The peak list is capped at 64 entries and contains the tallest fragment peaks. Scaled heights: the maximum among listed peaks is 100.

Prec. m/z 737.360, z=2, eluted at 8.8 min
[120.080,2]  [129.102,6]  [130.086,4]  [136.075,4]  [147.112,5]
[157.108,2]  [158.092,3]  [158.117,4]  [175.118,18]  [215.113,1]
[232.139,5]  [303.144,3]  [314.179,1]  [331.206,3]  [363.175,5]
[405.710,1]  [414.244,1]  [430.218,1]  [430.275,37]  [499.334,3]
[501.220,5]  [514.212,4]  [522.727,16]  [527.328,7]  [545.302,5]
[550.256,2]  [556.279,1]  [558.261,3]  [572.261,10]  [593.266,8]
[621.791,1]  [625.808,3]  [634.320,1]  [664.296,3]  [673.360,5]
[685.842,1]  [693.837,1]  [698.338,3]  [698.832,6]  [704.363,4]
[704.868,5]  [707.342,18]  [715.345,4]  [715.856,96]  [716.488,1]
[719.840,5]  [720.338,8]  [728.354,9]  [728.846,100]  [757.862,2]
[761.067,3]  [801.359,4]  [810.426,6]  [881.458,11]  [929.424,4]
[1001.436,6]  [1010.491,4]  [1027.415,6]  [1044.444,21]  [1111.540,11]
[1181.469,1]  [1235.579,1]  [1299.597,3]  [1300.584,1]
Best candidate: [Carbamyl]-YRTEAHQDVVGR (high, 99%)
Explained intensity: 60%; Bond coverage: 11 of 11; Organism: Homo sapiens; Neutral mass: 1472.705 Da; Residues whose order the peaks leave open: none
Identified fragments:
[120.080,2](unknown)  [129.102,6](unknown)  [130.086,4](unknown)  [136.075,4](immonium Y)  [147.112,5](unknown)
[157.108,2](y(1)-H2O)  [158.092,3](y(1)-NH3)  [158.117,4](unknown)  [175.118,18](y(1))  [215.113,1](y(2)-NH3)
[232.139,5](y(2))  [303.144,3](unknown)  [314.179,1](y(3)-NH3)  [331.206,3](y(3))  [363.175,5](b(2))
[405.710,1](y(7)^2)  [414.244,1](unknown)  [430.218,1](unknown)  [430.275,37](y(4))  [499.334,3](unknown)
[501.220,5](unknown)  [514.212,4](b(8)-NH3^2)  [522.727,16](b(8)^2)  [527.328,7](unknown)  [545.302,5](y(5))
[550.256,2](unknown)  [556.279,1](y(10)^2)  [558.261,3](unknown)  [572.261,10](b(9)^2)  [593.266,8](b(4))
[621.791,1](b(10)^2)  [625.808,3](y(11)-NH3^2)  [634.320,1](y(11)^2)  [664.296,3](b(5))  [673.360,5](y(6))
[685.842,1](unknown)  [693.837,1](unknown)  [698.338,3](unknown)  [698.832,6](unknown)  [704.363,4](unknown)
[704.868,5](unknown)  [707.342,18](unknown)  [715.345,4](unknown)  [715.856,96](unknown)  [716.488,1](unknown)
[719.840,5](unknown)  [720.338,8](unknown)  [728.354,9](precursor-H2O^2)  [728.846,100](precursor-NH3^2)  [757.862,2](unknown)
[761.067,3](unknown)  [801.359,4](b(6))  [810.426,6](y(7))  [881.458,11](y(8))  [929.424,4](b(7))
[1001.436,6](unknown)  [1010.491,4](y(9))  [1027.415,6](b(8)-NH3)  [1044.444,21](b(8))  [1111.540,11](y(10))
[1181.469,1](unknown)  [1235.579,1](unknown)  [1299.597,3](b(11))  [1300.584,1](unknown)

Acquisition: Sample origin: Homo sapiens. Experimental condition: run type: fraction series; strain: HEK293; material: cells; dose: 1 mg peptide; fraction: 03. For digestion, trypsin was used. The method of fragmentation was HCD.